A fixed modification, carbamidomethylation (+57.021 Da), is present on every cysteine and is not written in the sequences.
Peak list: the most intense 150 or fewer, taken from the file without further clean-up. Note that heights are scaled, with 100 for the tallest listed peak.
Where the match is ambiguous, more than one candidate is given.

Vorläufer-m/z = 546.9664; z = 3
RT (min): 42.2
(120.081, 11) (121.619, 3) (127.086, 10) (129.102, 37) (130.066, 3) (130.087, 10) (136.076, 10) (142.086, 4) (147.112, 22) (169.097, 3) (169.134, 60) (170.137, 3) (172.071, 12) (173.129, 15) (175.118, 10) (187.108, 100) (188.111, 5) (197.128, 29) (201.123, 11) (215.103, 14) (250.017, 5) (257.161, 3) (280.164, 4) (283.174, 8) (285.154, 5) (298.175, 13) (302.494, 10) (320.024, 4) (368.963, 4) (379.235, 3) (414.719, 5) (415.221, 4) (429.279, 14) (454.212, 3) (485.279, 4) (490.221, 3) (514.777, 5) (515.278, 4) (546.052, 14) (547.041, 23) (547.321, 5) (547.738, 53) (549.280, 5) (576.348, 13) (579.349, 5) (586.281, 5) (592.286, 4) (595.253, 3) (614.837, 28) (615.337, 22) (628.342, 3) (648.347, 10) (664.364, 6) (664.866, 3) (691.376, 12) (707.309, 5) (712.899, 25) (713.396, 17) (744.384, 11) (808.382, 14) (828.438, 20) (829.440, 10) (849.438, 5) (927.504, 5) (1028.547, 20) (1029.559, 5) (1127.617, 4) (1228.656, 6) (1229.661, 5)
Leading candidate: DVPVTVTVHDFPGKK
How sure: confident, 99%
Modifications: none; Chemical formula: C75H119N19O22; Monoisotopic mass: 1637.8777 Da; Precursor mass error: -0.2 ppm; Backbone bonds with an ion: 11 of 14; Source protein: Complement C3 (C3, P01024); Taxon: Homo sapiens
Peak identities:
* 147.11 = y1
* 429.28 = y4
* 576.35 = y5
* 691.38 = y6
* 828.44 = y7
* 414.72 = y7++
* 927.50 = y8
* 1028.55 = y9
* 514.78 = y9++
* 1127.62 = y10
* 1228.66 = y11
* 614.84 = y11++
* 664.36 = y12++
* 712.90 = y13++
* 215.10 = b2
* 129.10 = y1-H2O
* 130.09 = y1-NH3
* 280.16 = y5-NH3++
* 187.11 = a2
* 169.13 = int. VP-CO
* 173.13 = int. VT-CO
* 197.13 = int. VP
* 201.12 = int. VT
* 283.17 = int. PGK
* 298.18 = int. PVT
* 120.08 = imm(F)
* 170.14 = int. VP-CO isotope
* 188.11 = a2 isotope
* 415.22 = y7++ isotope
* 515.28 = y9++ isotope
* 615.34 = y11++ isotope
* 664.87 = y12++ isotope
* 713.40 = y13++ isotope
* 829.44 = y7 isotope
* 1029.56 = y9 isotope
* 1229.66 = y11 isotope

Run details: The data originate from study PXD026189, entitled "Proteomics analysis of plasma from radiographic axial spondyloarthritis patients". Taxon: Homo sapiens. Recorded for this sample: material: depleted plasma; time: baseline; treatment: none (pre-treatment); clinical group: axial spondyloarthritis, non-responder. Digestion: trypsin. The spectra were recorded on Q Exactive HF.